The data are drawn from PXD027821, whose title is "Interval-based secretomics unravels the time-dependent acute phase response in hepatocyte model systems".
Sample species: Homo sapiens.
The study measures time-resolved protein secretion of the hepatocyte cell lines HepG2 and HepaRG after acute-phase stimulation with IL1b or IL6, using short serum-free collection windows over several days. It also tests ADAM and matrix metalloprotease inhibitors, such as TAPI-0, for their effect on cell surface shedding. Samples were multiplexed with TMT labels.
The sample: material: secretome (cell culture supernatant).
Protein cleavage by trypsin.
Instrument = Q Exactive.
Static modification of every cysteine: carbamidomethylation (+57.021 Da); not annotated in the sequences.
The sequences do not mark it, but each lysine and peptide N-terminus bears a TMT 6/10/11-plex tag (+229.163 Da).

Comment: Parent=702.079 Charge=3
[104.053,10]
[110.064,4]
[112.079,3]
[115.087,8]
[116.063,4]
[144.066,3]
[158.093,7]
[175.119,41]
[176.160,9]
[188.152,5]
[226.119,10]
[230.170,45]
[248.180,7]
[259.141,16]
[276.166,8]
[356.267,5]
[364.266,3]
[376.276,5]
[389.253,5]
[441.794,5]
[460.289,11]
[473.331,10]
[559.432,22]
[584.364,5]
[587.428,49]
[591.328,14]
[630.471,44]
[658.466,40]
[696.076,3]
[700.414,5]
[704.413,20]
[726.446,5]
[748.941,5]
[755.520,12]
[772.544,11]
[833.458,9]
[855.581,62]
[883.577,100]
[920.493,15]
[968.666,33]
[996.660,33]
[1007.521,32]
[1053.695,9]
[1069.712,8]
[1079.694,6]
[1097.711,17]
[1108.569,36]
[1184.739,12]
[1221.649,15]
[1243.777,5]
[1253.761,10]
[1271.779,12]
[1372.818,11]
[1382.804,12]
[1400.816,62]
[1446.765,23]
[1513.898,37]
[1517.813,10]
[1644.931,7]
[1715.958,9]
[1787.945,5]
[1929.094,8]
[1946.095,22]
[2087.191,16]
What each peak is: y1 +R 175.119 | y2 +T 276.166 | y3 +I 389.253 | y4 +A 460.289 | y5 +M 591.328 | y6 +L 704.413 | y7 +E 833.458 | y8 +S 920.493 | y9 +S 1007.521 | y10 +T 1108.569 | y11 +L 1221.649 | y13 +PQ 1446.765 | y14 +A 1517.813 | b1 +K 587.428 | b2 +A 658.466 | b3 +P 755.520 | b4 +Q 883.577 | b5 +L 996.660 | b6 +T 1097.711 | b7 +S 1184.739 | b8 +S 1271.779 | b9 +E 1400.816 | b10 +L 1513.898 | b11 +M 1644.931 | y1-NH3 158.093 | y2-NH3 259.141 | b6-H2O 1079.694 | b7-NH3²⁺ 584.364 | b8-H2O 1253.761 | b9-H2O 1382.804 | b10-NH3²⁺ 748.941 | a1 559.432 | a2 630.471 | a4 855.581 | a5 968.666 | a6 1069.712 | a8 1243.777 | a9 1372.818 | precursor-H2O³⁺ 696.076 | int PQ 226.119 | Imm-M 104.053 | tag ion 230.170
Best hit: KAPQLTSSELMAITR
Confidence: confident, 99%
Other contenders: -
Chemical formula: C86[13C]8H164N22[15N]2O27S | Calculated mass: 2103.2128 Da | Explained intensity: 85% | Backbone bonds with an ion: 14 of 14 | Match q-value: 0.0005 | Protein: Alpha-fetoprotein (AFP, P02771) | Protein positions: 438-452 | Precursor neutral mass: 2103.215 Da | Order not shown by the fragments: none